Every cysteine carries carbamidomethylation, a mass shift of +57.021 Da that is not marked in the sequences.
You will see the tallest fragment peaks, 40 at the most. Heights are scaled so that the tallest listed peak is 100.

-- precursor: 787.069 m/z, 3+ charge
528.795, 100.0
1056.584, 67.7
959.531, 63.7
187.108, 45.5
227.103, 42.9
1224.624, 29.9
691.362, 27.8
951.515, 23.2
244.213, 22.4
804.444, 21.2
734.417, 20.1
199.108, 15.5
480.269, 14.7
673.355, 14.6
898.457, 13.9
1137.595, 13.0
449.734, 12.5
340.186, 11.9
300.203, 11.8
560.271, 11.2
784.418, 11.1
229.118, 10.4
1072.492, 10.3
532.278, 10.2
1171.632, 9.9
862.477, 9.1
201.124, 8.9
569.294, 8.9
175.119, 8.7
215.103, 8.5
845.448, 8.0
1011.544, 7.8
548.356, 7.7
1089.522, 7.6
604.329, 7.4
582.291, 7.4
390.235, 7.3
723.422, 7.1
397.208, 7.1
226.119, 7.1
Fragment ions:
175.119 y1
187.108 a2
199.108 internal PE-CO
215.103 b2
226.119 internal PQ
227.103 internal PE
340.186 internal PEL
397.208 internal PELG
480.269 y8(2+)
528.795 y9(2+)
548.356 y4
560.271 internal PELGY
673.355 internal PELGYL
734.417 y6
784.418 y14-H2O(2+)
845.448 y7-NH3
862.477 y7
959.531 y8
1056.584 y9
Call: DVPELGYLTSNNPPQGELLFR
Assignment confidence: probable, 90%
Modifications: none
Chemical formula: C106H163N27O34
Explained intensity: 63%
Bond coverage: 7 of 20
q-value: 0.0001
From protein: Long-chain-fatty-acid--CoA ligase, putative (EHI_127830, C4M520)
Protein positions: 490-510
Taxon: Entamoeba histolytica
Observed mass: 2358.185 Da
Order not shown by the fragments: D1-V2, P3-N12, G16-E17, L18-F20

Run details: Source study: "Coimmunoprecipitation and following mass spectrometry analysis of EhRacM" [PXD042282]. Origin (species): Entamoeba histolytica HM-1:IMSS. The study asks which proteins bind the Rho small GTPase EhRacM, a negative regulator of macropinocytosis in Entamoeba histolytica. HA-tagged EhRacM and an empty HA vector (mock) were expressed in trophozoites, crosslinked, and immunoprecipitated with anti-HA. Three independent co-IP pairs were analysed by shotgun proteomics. Sample details: strain: HM-1:IMSS; material: trophozoites; genotype: HA-EhRacM overexpression; treatment: DSP crosslinking; medium: BIS medium; extract: anti-HA co-immunoprecipitation eluate. Digestion enzyme: trypsin. The mass spectrometer used for acquisition was Orbitrap Fusion Lumos.